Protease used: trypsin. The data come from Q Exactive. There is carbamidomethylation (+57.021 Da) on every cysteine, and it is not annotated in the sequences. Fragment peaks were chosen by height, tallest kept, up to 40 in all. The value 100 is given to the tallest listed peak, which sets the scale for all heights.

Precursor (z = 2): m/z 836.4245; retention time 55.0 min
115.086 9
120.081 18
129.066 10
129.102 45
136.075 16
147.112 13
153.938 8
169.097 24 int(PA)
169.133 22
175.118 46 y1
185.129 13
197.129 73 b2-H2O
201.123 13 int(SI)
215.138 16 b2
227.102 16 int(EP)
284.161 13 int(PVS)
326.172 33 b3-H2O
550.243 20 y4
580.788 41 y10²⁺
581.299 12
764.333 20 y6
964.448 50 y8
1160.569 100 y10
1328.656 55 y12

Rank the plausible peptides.
LTEPAPVSIVDCSQR
Chance of being right: 99%
Other candidates: n/a

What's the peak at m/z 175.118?
The peak at m/z 175.118 is assigned to y1, which represents the last residue (R), charge 1+.

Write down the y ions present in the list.
y1, y4, y6, y8, y10 and y12.

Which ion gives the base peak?
The ion y10 gives the peak at m/z 1160.569; it corresponds to the last 10 residues (PVSIVDCSQR), charge 1+.